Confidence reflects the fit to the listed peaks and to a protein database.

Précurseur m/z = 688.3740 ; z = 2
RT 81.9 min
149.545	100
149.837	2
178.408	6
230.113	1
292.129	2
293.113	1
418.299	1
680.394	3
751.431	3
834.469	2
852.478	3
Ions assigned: 418.299 is b1 +(tmtpro)-L, 680.394 is b3 +FD, 751.431 is b4 +A, 852.478 is b5 +T, 292.129 is y2-H2O, 293.113 is y2-NH3, 834.469 is b5-H2O
Best hit: (tmtpro)-LFDATLTQY, probability 90%
Modified residues: a TMTpro tag on the N-terminus
Calculated monoisotopic mass: 1374.7356 Da
Mass error: -1.5 ppm
Explained intensity: 12%
Cleavages seen: 4 of 8
Protein match: Tetratricopeptide repeat protein 38 (TTC38, Q5R3I4)
Measured neutral mass: 1374.733 Da
Residues the ladder does not order: F2-D3, L6-Y9

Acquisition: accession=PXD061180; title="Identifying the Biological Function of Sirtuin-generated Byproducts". This one is from Homo sapiens. Conditions of this sample: strain: HCT116; material: cell lysate; extract: soluble fraction after 48-58 °C heat gradient; multiplexed treatments: water control, O-acetyl-ADP-ribose, ADP-ribose, nicotinamide, NAD, AMP (1 mM each). Digested with trypsin. Fragmentation: HCD; instrument: Orbitrap Fusion Lumos.